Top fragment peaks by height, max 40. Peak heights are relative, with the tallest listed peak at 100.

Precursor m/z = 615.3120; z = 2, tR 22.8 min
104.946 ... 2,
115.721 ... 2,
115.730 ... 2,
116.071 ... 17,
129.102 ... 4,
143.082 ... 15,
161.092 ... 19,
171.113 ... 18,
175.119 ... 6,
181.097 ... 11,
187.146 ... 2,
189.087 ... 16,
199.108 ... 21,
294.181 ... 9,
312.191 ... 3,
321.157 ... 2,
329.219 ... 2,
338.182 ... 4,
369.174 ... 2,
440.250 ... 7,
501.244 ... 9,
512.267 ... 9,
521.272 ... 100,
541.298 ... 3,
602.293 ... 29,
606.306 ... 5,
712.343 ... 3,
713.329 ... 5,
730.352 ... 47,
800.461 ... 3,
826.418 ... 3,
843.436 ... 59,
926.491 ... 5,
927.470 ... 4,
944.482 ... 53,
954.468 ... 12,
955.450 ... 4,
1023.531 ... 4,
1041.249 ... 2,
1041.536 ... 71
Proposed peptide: STPTLQTYYR
Est. probability: 99%
Formula: C55H84N14O18
Theoretical neutral mass: 1228.6088 Da
Precursor mass error: +0.5 ppm
Bond coverage: 8 of 9
From protein: Large ribosomal subunit protein uL5 (rplE, B2UQM3)
Residues: 2-11
Peak assignments: 521.27: y(8)(2+), 1041.54: y(8), 843.44: y(6), 944.48: y(7), 730.35: y(5), 602.29: y(4), 199.11: internal TP, 161.09: a(2), 171.11: internal TP-CO, 189.09: b(2), 181.10: internal TP-H2O, 501.24: y(3), 294.18: internal PTL-H2O, 512.27: y(8)-H2O(2+), 440.25: internal PTLQ, 175.12: y(1), 606.31: precursor-H2O(2+), 713.33: y(5)-NH3, 338.18: y(2), 1023.53: y(8)-H2O, 312.19: internal PTL, 541.30: internal PTLQT, 321.16: y(2)-NH3, 369.17: b(4)-H2O

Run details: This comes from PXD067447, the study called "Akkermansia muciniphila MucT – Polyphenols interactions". The specimen is from Akkermansia muciniphila ATCC BAA-835. Recorded for this sample: strain: MucT (ATCC BAA-835); material: cells; medium: basal medium; treatment: vehicle control; time: 21 h. Proteolytic enzyme: trypsin. MS instrument: Orbitrap Exploris 480 | fragmentation: HCD.